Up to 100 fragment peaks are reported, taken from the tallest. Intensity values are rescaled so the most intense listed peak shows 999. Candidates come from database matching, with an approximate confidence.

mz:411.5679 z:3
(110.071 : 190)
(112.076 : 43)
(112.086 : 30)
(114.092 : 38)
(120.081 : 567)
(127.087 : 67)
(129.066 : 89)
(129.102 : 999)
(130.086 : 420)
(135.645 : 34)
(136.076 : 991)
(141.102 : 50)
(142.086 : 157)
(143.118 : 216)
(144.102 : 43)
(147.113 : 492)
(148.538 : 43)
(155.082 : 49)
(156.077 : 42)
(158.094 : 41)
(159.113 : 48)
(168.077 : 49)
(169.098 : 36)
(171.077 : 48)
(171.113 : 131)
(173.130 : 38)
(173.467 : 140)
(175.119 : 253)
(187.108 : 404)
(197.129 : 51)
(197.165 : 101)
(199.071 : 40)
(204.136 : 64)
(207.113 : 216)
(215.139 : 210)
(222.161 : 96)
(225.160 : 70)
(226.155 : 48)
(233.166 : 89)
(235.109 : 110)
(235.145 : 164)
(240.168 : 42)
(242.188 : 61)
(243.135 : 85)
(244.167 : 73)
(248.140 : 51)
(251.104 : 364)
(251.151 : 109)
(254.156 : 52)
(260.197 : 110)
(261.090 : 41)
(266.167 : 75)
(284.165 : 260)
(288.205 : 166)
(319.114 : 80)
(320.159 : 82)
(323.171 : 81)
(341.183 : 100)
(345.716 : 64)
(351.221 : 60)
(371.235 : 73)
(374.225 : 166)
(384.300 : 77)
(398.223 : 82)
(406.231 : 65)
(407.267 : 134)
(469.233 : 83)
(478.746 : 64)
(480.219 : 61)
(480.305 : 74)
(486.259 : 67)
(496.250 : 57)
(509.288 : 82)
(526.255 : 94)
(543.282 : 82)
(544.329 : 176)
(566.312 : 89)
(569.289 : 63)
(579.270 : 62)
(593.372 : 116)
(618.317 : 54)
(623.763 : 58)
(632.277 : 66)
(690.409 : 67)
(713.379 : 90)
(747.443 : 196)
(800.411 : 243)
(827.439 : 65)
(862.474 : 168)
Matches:
1) KLEDGPK(cm)FLK [more likely than not, 75%]
Labelled peaks:
y1 +K: 147.113
y2 +L: 260.197
y3 +F: 407.267
y3^2: 204.136
y4 +K(cm): 593.372
y5 +P: 690.409
y5^2: 345.716
y6 +G: 747.443
y6^2: 374.225
y7 +D: 862.474
y8^2 +E: 496.250
b2 +KL: 242.188
b3 +E: 371.235
b4 +D: 486.259
b5 +G: 543.282
y1-18: 129.102
y1-17: 130.086
b2-17: 225.160
b4-17: 469.233
b5-17: 526.255
b8-17^2: 478.746
internal-GPK(cm): 341.183
F immonium: 120.081

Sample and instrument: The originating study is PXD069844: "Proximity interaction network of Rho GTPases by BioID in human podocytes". Sample organism: Homo sapiens. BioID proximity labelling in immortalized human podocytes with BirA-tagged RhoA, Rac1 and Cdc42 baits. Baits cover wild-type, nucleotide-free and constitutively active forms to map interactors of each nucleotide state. Doxycycline-induced BirA-Rho GTPase, 50 uM biotin 16 h, RIPA lysis, streptavidin pulldown, gel stacking band, trypsin digestion, nanoLC 3 h gradient, Orbitrap Fusion HCD, Mascot search. Recorded for this sample: material: immortalized podocytes, streptavidin pulldown; treatment: BioID bait Cdc42; genotype: wild type. Digestion was done with trypsin. Instrument = Orbitrap Fusion.